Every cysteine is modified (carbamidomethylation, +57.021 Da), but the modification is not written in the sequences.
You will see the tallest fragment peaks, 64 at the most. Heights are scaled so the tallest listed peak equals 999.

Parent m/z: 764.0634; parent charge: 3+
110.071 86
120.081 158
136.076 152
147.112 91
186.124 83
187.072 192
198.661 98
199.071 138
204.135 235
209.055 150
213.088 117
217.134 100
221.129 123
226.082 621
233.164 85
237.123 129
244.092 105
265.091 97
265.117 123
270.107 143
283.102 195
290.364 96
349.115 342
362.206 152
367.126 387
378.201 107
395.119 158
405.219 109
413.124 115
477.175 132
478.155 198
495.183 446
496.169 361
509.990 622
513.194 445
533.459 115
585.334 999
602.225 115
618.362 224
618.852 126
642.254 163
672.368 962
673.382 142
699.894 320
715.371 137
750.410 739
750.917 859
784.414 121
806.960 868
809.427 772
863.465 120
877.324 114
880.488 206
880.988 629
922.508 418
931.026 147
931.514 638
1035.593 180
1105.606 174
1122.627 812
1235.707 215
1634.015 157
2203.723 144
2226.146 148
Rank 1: ENGETFLTYISLLHSPGNIGK - firm, 99%
Modifications: none
Matched intensity: 62%
Backbone bonds with an ion: 15 of 20
Protein match: Nuclear pore complex protein Nup88 (NUP88, Q99567)
Protein positions: 272-292
Taxon: Homo sapiens
Observed mass: 2289.168 Da
Order not fixed by the main ion series: E1-N2, G3-E4, P16-I19
Annotated peaks: 110.071 is Imm-H, 120.081 is Imm-F, 136.076 is Imm-Y, 147.112 is y1, 186.124 is y2-H2O, 187.072 is internal GE, 204.135 is y2, 226.082 is b2-H2O, 237.123 is internal TY-CO, 244.092 is b2, 265.117 is internal TY, 283.102 is b3-H2O, 362.206 is internal TFL, 378.201 is internal LTY, 405.219 is y8++, 413.124 is b4-NH3, 513.194 is b5-H2O, 585.334 is y6, 618.362 is y12++, 672.368 is y7, 699.894 is y13++, 750.410 is y14++, 750.917 is y14++ M+1, 806.960 is y15++, 809.427 is y8, 880.488 is y16++, 922.508 is y9, 931.026 is y17++, 1035.593 is y10, 1105.606 is y11-NH3, 1122.627 is y11, 1235.707 is y12

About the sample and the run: The sample under study is from Homo sapiens. Fragmentation mode: HCD.